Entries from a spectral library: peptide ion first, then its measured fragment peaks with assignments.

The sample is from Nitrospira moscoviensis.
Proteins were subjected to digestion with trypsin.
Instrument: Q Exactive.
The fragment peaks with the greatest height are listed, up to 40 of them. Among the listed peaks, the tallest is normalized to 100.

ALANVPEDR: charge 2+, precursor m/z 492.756
70.066|10 "Imm-P";
72.074|3;
72.081|9 "Imm-V";
84.081|6;
86.097|70 "Imm-L/I";
89.071|3;
112.087|4 "Imm-R-17";
141.065|3;
157.133|100 "a2";
158.092|5 "y1-17";
169.060|3;
175.118|40 "y1";
185.128|61 "b2";
186.086|28 "AN internal";
186.123|5 "NV-28 internal";
214.117|3 "NV internal";
227.101|4 "PE internal";
239.174|3;
240.133|4;
256.164|9 "b3";
258.623|6 "y4^2";
273.117|3 "y2-17";
285.154|7 "ANV internal";
290.144|22 "y2";
299.169|4 "LAN internal";
325.186|8;
342.128|3 "PED internal";
353.181|4 "b4-17";
370.205|6 "b4";
398.603|4;
424.253|4;
456.206|3;
469.275|3 "b5";
499.213|13 "y4-17";
516.239|82 "y4";
615.307|12 "y5";
712.320|3 "y6-17";
729.348|22 "y6";
783.361|4 "y7-17";
800.385|34 "y7"
Certainty: 0.99

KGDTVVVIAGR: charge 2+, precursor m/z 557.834
84.082|100 "Imm-K-17";
86.097|13 "Imm-L/I";
101.108|8 "a1";
110.072|7;
112.087|3 "Imm-R-17";
123.081|6;
129.103|62;
136.076|9;
141.103|3;
158.093|5 "y1-17";
168.114|3 "b2-18";
169.086|19;
169.098|5 "b2-17";
175.119|17 "y1";
186.124|8 "b2";
229.119|11;
230.082|5;
232.140|4 "y2";
274.104|3 "GDT internal";
283.140|3 "b3-18";
284.123|5 "b3-17";
286.151|5 "y3-17";
301.151|13 "b3";
303.178|9 "y3";
384.189|5 "b4-18";
402.201|4 "b4";
416.264|10 "y4";
473.273|5 "a5";
483.258|5 "b5-18";
501.270|4 "b5";
515.331|22 "y5";
573.338|5;
600.333|4 "b6";
614.400|34 "y6";
660.352|5;
713.467|13 "y7";
814.516|17 "y8";
820.431|3;
929.543|9 "y9";
986.564|25 "y10"
Certainty: 0.99

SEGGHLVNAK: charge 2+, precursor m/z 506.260
70.065|12;
72.081|27 "Imm-V";
84.081|75 "Imm-K-17";
86.096|28 "Imm-L/I";
102.054|11 "Imm-E";
110.071|32 "Imm-H";
126.054|19;
129.101|100 "y1-18";
130.085|39 "y1-17";
142.031|15;
147.112|68 "y1";
154.049|31;
160.041|27;
171.075|27;
175.118|28;
189.086|98 "a2";
204.948|14;
217.080|36 "b2";
218.148|32 "y2";
252.108|26 "GGH internal";
270.980|16;
274.988|16;
293.059|12;
303.961|19;
320.971|14;
332.189|26 "y3";
341.203|35 "y6^2";
363.981|13;
365.190|26 "GGHL internal";
398.225|38 "y8^2";
431.258|32 "y4";
440.185|18 "a5";
453.740|12 "y9-18^2";
464.258|22 "HLVN internal";
468.182|19 "b5";
544.342|30 "y5";
581.264|15 "b6";
649.336|11;
680.331|11 "b7";
795.443|25 "y8"
Certainty: 0.99

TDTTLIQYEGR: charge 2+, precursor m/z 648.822
102.055|29 "Imm-E";
104.053|57;
117.588|23;
120.081|56;
129.102|35;
136.075|21 "Imm-Y";
147.112|24;
175.118|80 "y1";
185.092|39;
187.144|24;
188.074|39;
189.086|27 "a2";
209.049|24;
210.025|36;
215.138|34;
217.081|64 "b2";
232.139|41 "y2";
233.094|78;
249.122|23;
261.090|63;
287.152|31;
524.243|35 "y4";
571.248|24;
573.299|100;
631.314|23;
652.296|42 "y5";
659.343|30;
743.363|29;
758.369|32;
765.382|94 "y6";
788.379|41;
789.376|44;
856.447|23;
873.390|46;
878.462|61 "y7";
889.423|47;
939.475|21;
957.484|21;
1036.490|60;
1080.544|31 "y9"
Certainty: 0.99

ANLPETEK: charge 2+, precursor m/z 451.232
70.065|32 "Imm-P";
72.081|37;
72.426|6;
84.044|5 "Imm-E-18";
84.081|13 "Imm-K-17";
86.096|100 "Imm-L/I";
101.071|6;
127.086|15;
129.102|21 "y1-18";
130.085|7 "y1-17";
141.065|14;
143.117|7;
147.112|16 "y1";
155.080|7;
157.132|26;
158.091|8 "a2";
169.060|22 "b2-17";
175.118|12;
185.127|31;
186.086|79 "b2";
200.138|7 "NL-28 internal";
227.101|9 "PE internal";
228.133|6 "NL internal";
254.148|11;
299.168|5 "b3";
300.145|6;
302.154|5 "y5^2";
328.149|6 "PET internal";
360.197|9;
377.199|16 "y3";
457.189|5 "PETE internal";
489.238|18;
506.243|7 "y4";
585.279|5 "y5-18";
600.271|5;
603.294|42 "y5";
617.295|17;
660.333|5;
716.367|19 "y6";
787.400|10
Certainty: 0.99